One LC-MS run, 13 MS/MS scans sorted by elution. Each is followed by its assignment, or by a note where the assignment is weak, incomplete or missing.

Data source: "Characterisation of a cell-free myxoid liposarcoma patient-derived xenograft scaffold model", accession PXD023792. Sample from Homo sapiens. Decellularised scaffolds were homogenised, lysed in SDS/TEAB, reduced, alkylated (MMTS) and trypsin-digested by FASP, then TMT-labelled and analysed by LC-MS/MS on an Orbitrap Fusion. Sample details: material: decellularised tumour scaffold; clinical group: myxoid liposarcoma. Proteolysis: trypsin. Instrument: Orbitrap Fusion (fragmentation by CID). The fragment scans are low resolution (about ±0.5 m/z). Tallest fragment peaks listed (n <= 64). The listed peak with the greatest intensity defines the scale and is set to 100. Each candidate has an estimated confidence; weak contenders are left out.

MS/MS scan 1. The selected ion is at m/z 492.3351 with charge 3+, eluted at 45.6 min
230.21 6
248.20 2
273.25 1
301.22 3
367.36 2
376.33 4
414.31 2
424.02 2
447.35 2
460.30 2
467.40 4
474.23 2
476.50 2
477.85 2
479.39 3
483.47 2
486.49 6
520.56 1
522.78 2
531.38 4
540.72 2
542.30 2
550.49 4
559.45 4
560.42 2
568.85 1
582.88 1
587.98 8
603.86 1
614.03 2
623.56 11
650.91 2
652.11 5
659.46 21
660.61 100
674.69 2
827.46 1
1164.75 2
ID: [TMT6plex]-AIQSLK[TMT6plex]K[TMT6plex]
Chance of being right: 90%
Formula: C59[13C]12H126N13[15N]3O16
Monoisotopic mass: 1473.9851 Da
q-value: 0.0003
Order taken from the database: L5-K6
Peaks accounted for: 376.33 y1 +K[TMT6plex]; 424.02 y3^2 +LK[TMT6plex]; 467.40 y4^2 +S; 531.38 y5^2 +Q; 587.98 y6^2 +I; 301.22 b1 +[TMT6plex]-A; 414.31 b2 +I; 550.49 b6^2; 486.49 precursor-H2O^3

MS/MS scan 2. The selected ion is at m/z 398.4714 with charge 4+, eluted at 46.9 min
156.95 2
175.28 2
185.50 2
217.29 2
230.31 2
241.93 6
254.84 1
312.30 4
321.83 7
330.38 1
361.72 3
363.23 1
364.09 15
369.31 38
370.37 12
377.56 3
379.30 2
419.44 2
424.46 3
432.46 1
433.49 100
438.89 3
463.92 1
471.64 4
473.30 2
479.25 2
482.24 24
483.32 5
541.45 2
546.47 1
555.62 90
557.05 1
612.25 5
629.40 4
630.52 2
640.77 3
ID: [TMT6plex]-C[Methylthio]EK[TMT6plex]PFLGHR
Chance of being right: 99%
Formula: C65[13C]8H117N17[15N]2O16S2
Monoisotopic mass: 1589.8576 Da
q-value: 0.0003
Order taken from the database: E2-K3
Peaks accounted for: 175.28 y1 +R; 312.30 y2 +H; 369.31 y3 +G; 241.93 y4^2 +L; 629.40 y5 +F; 364.09 y6^2 +P; 379.30 b1 +[TMT6plex]-C[Methylthio]; 433.49 b3^2 +EK[TMT6plex]; 555.62 b5^2 +PF; 482.24 y4 or b4^2; 370.37 y3 isotope

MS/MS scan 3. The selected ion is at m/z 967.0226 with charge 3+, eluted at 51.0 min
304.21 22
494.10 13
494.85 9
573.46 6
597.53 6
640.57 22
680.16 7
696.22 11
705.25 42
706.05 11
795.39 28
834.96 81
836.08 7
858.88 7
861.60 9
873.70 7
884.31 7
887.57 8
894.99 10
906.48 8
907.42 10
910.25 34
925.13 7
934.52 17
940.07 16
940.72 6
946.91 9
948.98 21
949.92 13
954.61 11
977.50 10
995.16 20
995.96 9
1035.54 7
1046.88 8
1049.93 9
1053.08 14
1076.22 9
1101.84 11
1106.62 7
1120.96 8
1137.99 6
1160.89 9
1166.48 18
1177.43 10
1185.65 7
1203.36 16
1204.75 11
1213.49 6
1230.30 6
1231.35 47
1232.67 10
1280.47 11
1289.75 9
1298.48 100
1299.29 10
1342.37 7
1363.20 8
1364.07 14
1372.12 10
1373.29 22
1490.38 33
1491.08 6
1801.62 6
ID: [TMT6plex]-C[Methylthio]DGEDDC[Methylthio]GDGSDEPK[TMT6plex]EEC[Methylthio]DER
Chance of being right: 99%
Formula: C103[13C]8H173N27[15N]2O49S6
Monoisotopic mass: 2898.0470 Da
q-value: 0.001
Protein: Prolow-density lipoprotein receptor-related protein 1 (LRP1, Q07954)
Order taken from the database: C1-D2, G3-D5, C7-D9, G10-D12, K15-D19
Peaks accounted for: 304.21 y2 +ER; 1280.47 y8; 705.25 y9^2 +E; 834.96 y12^2 +GSD; 995.16 y15^2 +C[Methylthio]GD; 1053.08 y16^2 +D; 1203.36 y19^2 +GED; 494.10 b2 +[TMT6plex]-C[Methylthio]D; 910.25 b6; 1231.35 b9 +C[Methylthio]GD; 1490.38 b12 +GSD; 858.88 b14^2 +EP; 1298.48 b19^2; 1363.20 b20^2 +E; 1166.48 b17^2 or y7-NH3

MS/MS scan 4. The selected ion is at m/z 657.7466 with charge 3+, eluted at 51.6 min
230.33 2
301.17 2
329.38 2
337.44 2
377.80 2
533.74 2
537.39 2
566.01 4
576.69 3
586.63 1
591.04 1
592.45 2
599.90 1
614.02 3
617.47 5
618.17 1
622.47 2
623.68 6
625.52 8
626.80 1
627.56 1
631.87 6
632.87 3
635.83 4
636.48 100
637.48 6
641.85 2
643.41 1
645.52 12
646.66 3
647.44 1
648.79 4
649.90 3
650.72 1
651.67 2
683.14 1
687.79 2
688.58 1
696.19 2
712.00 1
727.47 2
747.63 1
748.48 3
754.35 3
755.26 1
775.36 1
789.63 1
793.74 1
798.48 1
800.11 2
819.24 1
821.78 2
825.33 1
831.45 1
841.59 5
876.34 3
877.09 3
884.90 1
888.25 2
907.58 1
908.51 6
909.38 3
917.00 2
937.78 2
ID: [TMT6plex]-VM[Oxidation]PLSK[TMT6plex]PVPATK[TMT6plex]
Chance of being right: 90%
Formula: C82[13C]12H162N17[15N]3O22S
Monoisotopic mass: 1970.2207 Da
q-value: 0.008
Protein: Kinesin-like protein KIF1A (KIF1A, Q12756)
Order taken from the database: V1-K6, P7-V8, P9-K12
Peaks accounted for: 645.52 y4; 841.59 y6 +PV; 566.01 b6^2; 646.66 y4 isotope

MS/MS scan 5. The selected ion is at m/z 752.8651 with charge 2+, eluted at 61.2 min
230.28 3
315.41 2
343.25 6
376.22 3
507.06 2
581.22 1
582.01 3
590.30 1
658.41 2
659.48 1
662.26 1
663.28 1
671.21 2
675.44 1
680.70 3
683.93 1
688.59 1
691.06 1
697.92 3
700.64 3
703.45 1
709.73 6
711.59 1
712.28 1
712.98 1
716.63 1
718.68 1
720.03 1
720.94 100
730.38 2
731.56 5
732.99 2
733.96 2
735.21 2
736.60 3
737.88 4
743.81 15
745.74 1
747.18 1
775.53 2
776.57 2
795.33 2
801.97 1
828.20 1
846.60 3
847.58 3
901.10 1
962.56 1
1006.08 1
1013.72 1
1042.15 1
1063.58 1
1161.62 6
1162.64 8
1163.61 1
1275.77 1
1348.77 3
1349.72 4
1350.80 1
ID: [TMT6plex]-C[Methylthio]QGVVC[Methylthio]AM[Oxidation]K[TMT6plex]
Chance of being right: 90%
Formula: C55[13C]8H111N13[15N]2O16S5
Monoisotopic mass: 1503.7146 Da
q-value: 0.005
Protein: Cold shock domain-containing protein E1 (CSDE1, O75534)
Order taken from the database: C1-M8
Peaks accounted for: 376.22 y1 +K[TMT6plex]; 743.81 precursor-H2O^2

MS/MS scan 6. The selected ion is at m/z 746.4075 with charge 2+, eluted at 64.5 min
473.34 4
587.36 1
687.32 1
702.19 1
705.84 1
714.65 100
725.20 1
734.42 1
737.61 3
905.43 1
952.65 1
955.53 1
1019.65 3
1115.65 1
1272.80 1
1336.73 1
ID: [TMT6plex]-M[Oxidation]YFAFNPK[TMT6plex]
Chance of being right: 90%
Formula: C66[13C]8H108N12[15N]2O16S
Monoisotopic mass: 1490.7998 Da
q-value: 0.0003
Protein: Insulin-like growth factor 1 receptor (IGF1R, P08069)
Order taken from the database: M1-F3, A4-F5, P7-K8
Peaks accounted for: 473.34 y2 +PK[TMT6plex]; 587.36 y3 +N; 687.32 b3 +[TMT6plex]-M[Oxidation]YF; 905.43 b5 +AF; 1019.65 b6 +N; 737.61 precursor-H2O^2

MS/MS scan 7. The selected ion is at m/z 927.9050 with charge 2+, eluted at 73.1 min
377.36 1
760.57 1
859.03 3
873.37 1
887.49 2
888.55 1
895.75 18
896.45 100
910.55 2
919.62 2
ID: [TMT6plex]-FSC[Methylthio]M[Oxidation]C[Methylthio]PQGYQVVR
Chance of being right: 60%
Peaks accounted for: none made

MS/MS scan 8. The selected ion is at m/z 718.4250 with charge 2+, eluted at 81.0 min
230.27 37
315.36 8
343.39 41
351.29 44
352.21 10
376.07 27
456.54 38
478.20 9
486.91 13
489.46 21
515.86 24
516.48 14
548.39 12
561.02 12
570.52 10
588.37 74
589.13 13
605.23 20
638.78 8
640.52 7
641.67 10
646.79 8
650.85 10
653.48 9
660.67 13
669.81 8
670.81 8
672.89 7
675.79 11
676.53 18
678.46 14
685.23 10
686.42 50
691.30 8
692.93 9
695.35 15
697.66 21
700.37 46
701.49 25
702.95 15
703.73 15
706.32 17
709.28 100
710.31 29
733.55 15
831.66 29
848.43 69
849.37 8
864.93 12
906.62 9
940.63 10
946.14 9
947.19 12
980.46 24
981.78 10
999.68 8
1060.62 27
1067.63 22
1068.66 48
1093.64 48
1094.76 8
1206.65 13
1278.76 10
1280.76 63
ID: [TMT6plex]-LLC[Methylthio]GADVLK[TMT6plex]
Chance of being right: 99%
Formula: C58[13C]8H116N12[15N]2O16S2
Monoisotopic mass: 1434.8344 Da
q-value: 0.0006
Protein: Nicotinamide/nicotinic acid mononucleotide adenylyltransferase 3 (NMNAT3, Q96T66)
Order taken from the database: G4-A5
Peaks accounted for: 376.07 y1 +K[TMT6plex]; 489.46 y2 +L; 588.37 y3 +V; 703.73 y4 +D; 831.66 y6 +GA; 980.46 y7 +C[Methylthio]; 1093.64 y8 +L; 343.39 b1 +[TMT6plex]-L; 456.54 b2 +L; 605.23 b3 +C[Methylthio]; 733.55 b5 +GA; 848.43 b6 +D; 1060.62 b8 +VL; 570.52 y3-H2O; 315.36 a1; 709.28 precursor-H2O^2; 849.37 b6 isotope; 1094.76 y8 isotope

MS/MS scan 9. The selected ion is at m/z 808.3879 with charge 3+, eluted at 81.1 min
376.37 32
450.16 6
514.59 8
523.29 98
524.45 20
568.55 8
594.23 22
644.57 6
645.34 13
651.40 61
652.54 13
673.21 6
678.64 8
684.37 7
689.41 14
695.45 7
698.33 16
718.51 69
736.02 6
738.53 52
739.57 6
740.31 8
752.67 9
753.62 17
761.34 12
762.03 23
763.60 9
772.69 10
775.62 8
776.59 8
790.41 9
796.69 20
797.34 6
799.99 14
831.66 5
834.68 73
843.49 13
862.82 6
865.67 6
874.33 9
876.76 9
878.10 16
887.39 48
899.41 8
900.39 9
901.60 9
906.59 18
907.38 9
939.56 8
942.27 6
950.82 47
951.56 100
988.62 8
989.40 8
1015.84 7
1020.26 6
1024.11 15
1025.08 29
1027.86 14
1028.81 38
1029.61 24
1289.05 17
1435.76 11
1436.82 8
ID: [TMT6plex]-C[Methylthio]AFSSQEPYFSYSGAFK[TMT6plex]
Chance of being right: 99%
Formula: C106[13C]8H161N21[15N]2O31S2
Monoisotopic mass: 2422.1379 Da
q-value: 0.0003
Protein: Lactotransferrin (LTF, P02788)
Order taken from the database: C1-A2, F3-S4, S5-Q6, P8-Y9
Peaks accounted for: 376.37 y1 +K[TMT6plex]; 523.29 y2 +F; 594.23 y3 +A; 651.40 y4 +G; 738.53 y5 +S; 988.62 y7 +SY; 568.55 y8^2 +F; 698.33 y10^2 +PY; 450.16 b2 +[TMT6plex]-C[Methylthio]A; 684.37 b4 +FS; 899.41 b6 +SQ; 1028.81 b7 +E; 1435.76 b10 +PYF; 718.51 b10^2; 762.03 b11^2 +S; 843.49 b12^2 +Y; 950.82 b15^2 +SGA; 689.41 y10-H2O^2; 834.68 b12-H2O^2; 878.10 b13-H2O^2; 906.59 b14-H2O^2; 942.27 b15-H2O^2; 524.45 y2 isotope; 652.54 y4 isotope; 739.57 y5 isotope; 1029.61 b7 isotope; 1436.82 b10 isotope

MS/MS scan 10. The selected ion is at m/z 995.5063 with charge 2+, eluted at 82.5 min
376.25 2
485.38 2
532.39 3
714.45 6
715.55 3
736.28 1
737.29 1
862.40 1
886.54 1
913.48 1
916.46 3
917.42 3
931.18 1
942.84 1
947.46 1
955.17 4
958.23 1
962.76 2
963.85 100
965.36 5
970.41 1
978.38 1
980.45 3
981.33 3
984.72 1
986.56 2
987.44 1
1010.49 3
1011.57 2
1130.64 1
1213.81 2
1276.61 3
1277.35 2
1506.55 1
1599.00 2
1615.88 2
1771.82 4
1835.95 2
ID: [TMT6plex]-VGVNDFC[Methylthio]PM[Oxidation]GFGVK[TMT6plex]
Chance of being right: 90%
Formula: C83[13C]8H142N18[15N]2O23S3
Monoisotopic mass: 1988.9928 Da
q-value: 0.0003
Protein: Biglycan (BGN, P21810)
Order taken from the database: V1-V3, N4-D5, F6-C7, P8-F11, G12-V13
Peaks accounted for: 376.25 y1 +K[TMT6plex]; 532.39 y3 +GV; 980.45 y7; 1276.61 y9 +FC[Methylthio]; 485.38 b3 +[TMT6plex]-VGV; 714.45 b5 +ND; 1010.49 b7 +FC[Methylthio]; 986.56 precursor-H2O^2; 715.55 b5 isotope; 1011.57 b7 isotope

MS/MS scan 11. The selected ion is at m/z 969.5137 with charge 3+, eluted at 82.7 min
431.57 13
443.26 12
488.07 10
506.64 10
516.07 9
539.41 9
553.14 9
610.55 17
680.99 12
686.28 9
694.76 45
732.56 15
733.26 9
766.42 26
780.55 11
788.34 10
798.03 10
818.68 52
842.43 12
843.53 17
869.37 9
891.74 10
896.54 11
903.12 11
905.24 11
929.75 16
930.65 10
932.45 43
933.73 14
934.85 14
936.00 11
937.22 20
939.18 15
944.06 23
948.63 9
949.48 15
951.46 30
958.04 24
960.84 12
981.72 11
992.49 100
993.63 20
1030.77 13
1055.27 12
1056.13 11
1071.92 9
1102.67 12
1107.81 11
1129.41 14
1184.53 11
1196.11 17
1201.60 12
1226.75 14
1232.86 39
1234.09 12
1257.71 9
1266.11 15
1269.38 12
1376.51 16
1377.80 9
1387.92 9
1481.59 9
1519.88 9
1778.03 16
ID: [TMT6plex]-NVPILYTASQAC[Methylthio]LQHPDVAAYK[TMT6plex]
Chance of being right: 99%
Formula: C125[13C]8H210N30[15N]2O36S2
Monoisotopic mass: 2905.5236 Da
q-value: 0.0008
Protein: Catenin alpha-1 (CTNNA1, P35221)
Order taken from the database: N1-V2, P3-L5, A8-A11, C12-L13, P16-D17, V18-A19
Peaks accounted for: 539.41 y2 +YK[TMT6plex]; 610.55 y3 +A; 780.55 y5 +VA; 992.49 y7 +PD; 1129.41 y8 +H; 1257.71 y9 +Q; 1519.88 y11 +C[Methylthio]L; 939.18 y15^2; 1232.86 y20^2; 443.26 b2 +[TMT6plex]-NV; 766.42 b5 +PIL; 929.75 b6 +Y; 1030.77 b7 +T; 1387.92 b11; 694.76 b11^2; 1778.03 b14 +C[Methylthio]LQ; 958.04 b15^2 +H; 1266.11 b21^2; 1055.27 b17-H2O^2; 1184.53 b20^2 or y19^2; 930.65 b6 isotope; 993.63 y7 isotope

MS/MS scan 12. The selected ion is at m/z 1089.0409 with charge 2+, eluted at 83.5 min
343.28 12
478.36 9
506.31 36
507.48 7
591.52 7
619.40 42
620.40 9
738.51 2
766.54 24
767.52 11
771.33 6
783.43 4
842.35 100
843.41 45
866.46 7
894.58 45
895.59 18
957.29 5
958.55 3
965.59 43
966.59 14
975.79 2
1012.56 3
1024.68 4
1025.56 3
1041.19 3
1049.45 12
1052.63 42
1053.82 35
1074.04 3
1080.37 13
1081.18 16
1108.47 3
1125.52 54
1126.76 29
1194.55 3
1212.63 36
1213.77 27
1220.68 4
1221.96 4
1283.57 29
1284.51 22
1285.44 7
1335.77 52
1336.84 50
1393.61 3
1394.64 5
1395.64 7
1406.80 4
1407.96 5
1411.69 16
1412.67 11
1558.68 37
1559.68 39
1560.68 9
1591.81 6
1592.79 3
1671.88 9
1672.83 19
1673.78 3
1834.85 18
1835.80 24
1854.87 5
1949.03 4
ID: [TMT6plex]-LYIFQASPADAGQYVC[Methylthio]R
Chance of being right: 99%
Formula: C95[13C]4H150N23[15N]O27S2
Monoisotopic mass: 2176.0648 Da
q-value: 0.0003
Protein: Basement membrane-specific heparan sulfate proteoglycan core protein (HSPG2, P98160)
Order taken from the database: P8-A9, G12-Q13, Y14-R17
Peaks accounted for: 771.33 y6; 842.35 y7 +A; 957.29 y8 +D; 1125.52 y10 +PA; 1212.63 y11 +S; 1283.57 y12 +A; 1411.69 y13 +Q; 1558.68 y14 +F; 1671.88 y15 +I; 1834.85 y16 +Y; 343.28 b1 +[TMT6plex]-L; 506.31 b2 +Y; 619.40 b3 +I; 766.54 b4 +F; 894.58 b5 +Q; 965.59 b6 +A; 1052.63 b7 +S; 1220.68 b9 +PA; 1335.77 b10 +D; 1406.80 b11 +A; 1591.81 b13 +GQ; 1108.47 y10-NH3; 1194.55 y11-H2O; 1393.61 y13-H2O; 1394.64 y13-NH3; 478.36 a2; 591.52 a3; 738.51 a4; 866.46 a5; 1024.68 a7; 1080.37 precursor-H2O^2; 507.48 b2 isotope; 620.40 b3 isotope; 767.52 b4 isotope; 843.41 y7 isotope; 895.59 b5 isotope; 966.59 b6 isotope; 1053.82 b7 isotope; 1213.77 y11 isotope; 1284.51 y12 isotope; 1336.84 b10 isotope; 1412.67 y13 isotope; 1559.68 y14 isotope; 1592.79 b13 isotope

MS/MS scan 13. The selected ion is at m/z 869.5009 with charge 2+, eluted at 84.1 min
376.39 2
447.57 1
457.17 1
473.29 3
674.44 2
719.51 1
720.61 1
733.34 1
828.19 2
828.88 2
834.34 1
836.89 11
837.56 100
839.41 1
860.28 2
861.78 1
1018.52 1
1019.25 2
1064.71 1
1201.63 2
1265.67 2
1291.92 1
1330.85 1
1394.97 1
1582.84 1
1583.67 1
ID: [TMT6plex]-NLFEM[Oxidation]AINLAK[TMT6plex]
Chance of being right: 90%
Formula: C73[13C]8H134N16[15N]2O21S
Monoisotopic mass: 1736.9901 Da
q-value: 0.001
Protein: Vacuolar protein sorting-associated protein 11 homolog (VPS11, Q9H270)
Order taken from the database: N1-I7, N8-A10
Peaks accounted for: 376.39 y1 +K[TMT6plex]; 1064.71 b7